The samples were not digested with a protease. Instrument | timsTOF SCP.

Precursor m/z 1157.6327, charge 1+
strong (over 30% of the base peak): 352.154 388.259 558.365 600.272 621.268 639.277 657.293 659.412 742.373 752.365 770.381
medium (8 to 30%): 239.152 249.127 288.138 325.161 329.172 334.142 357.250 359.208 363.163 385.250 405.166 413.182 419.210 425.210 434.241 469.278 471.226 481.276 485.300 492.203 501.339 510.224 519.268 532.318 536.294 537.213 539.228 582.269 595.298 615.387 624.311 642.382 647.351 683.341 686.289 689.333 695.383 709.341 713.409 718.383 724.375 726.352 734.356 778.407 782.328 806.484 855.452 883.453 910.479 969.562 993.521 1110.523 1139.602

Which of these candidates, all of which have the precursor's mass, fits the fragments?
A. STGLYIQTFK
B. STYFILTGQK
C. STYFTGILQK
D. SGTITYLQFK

Option C, STYFTGILQK. For the b and y ions, the match counts are 1 for A, 5 for B, 10 for C and 0 for D.

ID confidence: 99%
Ion assignments: 249.127: int FT | 352.154: b3 | 385.250: int TGIL | 388.259: y3 | 501.339: y4 | 558.365: y5 | 600.272: b5 | 639.277: b6-H2O | 642.382: y6-NH3 | 657.293: b6 | 659.412: y6 | 742.373: a7 | 752.365: b7-H2O | 770.381: b7 | 806.484: y7 | 883.453: b8 | 993.521: b9-H2O